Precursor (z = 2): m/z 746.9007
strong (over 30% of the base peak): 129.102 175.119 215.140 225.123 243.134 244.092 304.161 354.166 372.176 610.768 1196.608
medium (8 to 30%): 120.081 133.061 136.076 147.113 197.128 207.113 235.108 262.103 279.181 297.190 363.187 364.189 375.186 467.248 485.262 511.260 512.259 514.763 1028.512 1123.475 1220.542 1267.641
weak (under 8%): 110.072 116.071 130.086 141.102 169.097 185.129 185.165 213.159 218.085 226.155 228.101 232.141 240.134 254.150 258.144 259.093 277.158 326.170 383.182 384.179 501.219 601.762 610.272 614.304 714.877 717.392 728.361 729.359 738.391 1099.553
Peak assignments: y1 at 175.119, y9 at 1028.512, y9^2 at 514.763, y10 at 1099.553, y11 at 1196.608, y12 at 1267.641, b2 at 226.155, b3 at 297.190, b3-H2O at 279.181, precursor-NH3^2 at 738.391
Call: KPAPAPLETNPAMR
Chance of being right: 0.90
Modified residues: none
Formula: C65H109N19O19S
Explained intensity: 18%
Bonds covered: 5 of 13
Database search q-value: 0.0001
Source protein: histidine kinase (MXAN_4465, Q1D3Y7)
Protein's organism: Myxococcus xanthus

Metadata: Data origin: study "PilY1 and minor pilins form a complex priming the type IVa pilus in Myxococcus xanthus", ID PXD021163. Organism: Myxococcus xanthus DK 1622. The sample: strain: DK1622 derivative. Proteins were cut into peptides with trypsin. Acquisition was done on Q Exactive.